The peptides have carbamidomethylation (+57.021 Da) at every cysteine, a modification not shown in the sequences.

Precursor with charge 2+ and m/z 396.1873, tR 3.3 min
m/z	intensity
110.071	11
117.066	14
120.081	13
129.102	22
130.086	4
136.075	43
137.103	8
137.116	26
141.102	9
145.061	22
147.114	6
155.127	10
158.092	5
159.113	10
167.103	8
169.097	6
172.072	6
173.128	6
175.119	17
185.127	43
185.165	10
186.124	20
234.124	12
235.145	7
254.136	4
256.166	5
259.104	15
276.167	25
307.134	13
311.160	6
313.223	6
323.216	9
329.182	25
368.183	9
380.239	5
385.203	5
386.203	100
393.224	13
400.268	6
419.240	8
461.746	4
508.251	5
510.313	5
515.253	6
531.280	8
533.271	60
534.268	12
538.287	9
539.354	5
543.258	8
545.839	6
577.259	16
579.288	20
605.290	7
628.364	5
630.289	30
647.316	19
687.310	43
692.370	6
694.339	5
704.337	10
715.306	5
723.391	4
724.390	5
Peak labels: y_1 = 185.127, y_3 = 329.182, y_4 = 386.203, y_5 = 533.271, y_6 = 647.316, y_7 = 704.337, b_2 = 145.061, b_3 = 259.104, y_6-NH3 = 630.289, y_7-NH3 = 687.310, a_2 = 117.066, internal GN = 172.072, Imm-F = 120.081
Candidate sequences:
- SGNFGGSR[+10.0083] (prob. 99%)
Calculated monoisotopic mass: 790.3597 Da
Bonds covered: 6 of 7
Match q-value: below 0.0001
Protein: Heterogeneous nuclear ribonucleoproteins A2/B1 (HNRNPA2B1, P22626)
Position in protein: 318-325
Precursor neutral mass: 790.360 Da
Stretches of unproven order: G6-S7

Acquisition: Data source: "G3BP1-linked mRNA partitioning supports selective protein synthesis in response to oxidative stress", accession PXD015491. The sample was taken from Homo sapiens. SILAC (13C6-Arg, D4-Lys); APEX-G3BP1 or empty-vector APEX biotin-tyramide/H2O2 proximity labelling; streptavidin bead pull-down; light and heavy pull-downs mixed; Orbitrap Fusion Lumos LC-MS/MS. The sample: strain: PC-3; material: cells; extract: streptavidin pull-down of APEX-biotinylated proteins; silac mix: light empty-vector APEX control and heavy APEX-G3BP1. Digested with trypsin. Run on Orbitrap Fusion Lumos, fragmented with HCD.